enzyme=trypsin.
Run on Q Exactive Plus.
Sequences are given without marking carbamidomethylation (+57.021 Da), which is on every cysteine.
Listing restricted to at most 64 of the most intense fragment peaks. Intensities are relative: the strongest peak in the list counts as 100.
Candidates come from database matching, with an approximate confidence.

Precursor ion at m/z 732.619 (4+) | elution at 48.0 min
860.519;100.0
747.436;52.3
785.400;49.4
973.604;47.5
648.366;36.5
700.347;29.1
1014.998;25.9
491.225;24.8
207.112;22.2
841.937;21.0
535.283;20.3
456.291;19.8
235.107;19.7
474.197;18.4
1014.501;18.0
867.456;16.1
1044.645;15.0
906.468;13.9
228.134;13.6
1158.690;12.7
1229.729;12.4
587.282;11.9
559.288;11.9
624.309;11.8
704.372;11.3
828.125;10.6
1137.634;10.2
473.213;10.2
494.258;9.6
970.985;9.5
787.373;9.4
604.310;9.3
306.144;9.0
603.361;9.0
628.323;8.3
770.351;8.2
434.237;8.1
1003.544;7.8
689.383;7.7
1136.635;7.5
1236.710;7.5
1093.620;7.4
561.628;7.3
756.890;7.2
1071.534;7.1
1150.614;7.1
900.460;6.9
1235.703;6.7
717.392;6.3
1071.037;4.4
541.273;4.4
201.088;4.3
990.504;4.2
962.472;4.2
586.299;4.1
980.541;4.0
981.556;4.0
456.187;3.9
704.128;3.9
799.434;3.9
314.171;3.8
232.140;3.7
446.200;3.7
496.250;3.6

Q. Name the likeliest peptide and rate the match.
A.
#1 NPGNIQYLSEELGLGSHQYSHFPALR, firm

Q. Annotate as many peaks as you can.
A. 228.134 is internal GLG | 456.291 is y4 | 496.250 is b5 | 561.628 is y15(3+) | 603.361 is y5 | 624.309 is b6 | 628.323 is y10(2+) | 700.347 is y12(2+) | 756.890 is y13(2+) | 770.351 is b7-NH3 | 785.400 is y14(2+) | 787.373 is b7 | 841.937 is y15(2+) | 900.460 is b8 | 906.468 is y16(2+) | 962.472 is y17-NH3(2+) | 970.985 is y17(2+) | 990.504 is y8 | 1014.501 is y18(2+) | 1014.998 is y18(2+) 13C | 1071.037 is y19(2+) | 1071.534 is y19(2+) 13C

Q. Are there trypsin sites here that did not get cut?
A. Zero missed sites.

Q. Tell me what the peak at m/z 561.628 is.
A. m/z 561.628 represents y15(3+), namely the last 15 residues (LGLGSHQYSHFPALR), charge 3+.

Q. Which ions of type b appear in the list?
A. b5, b6, b7 and b8.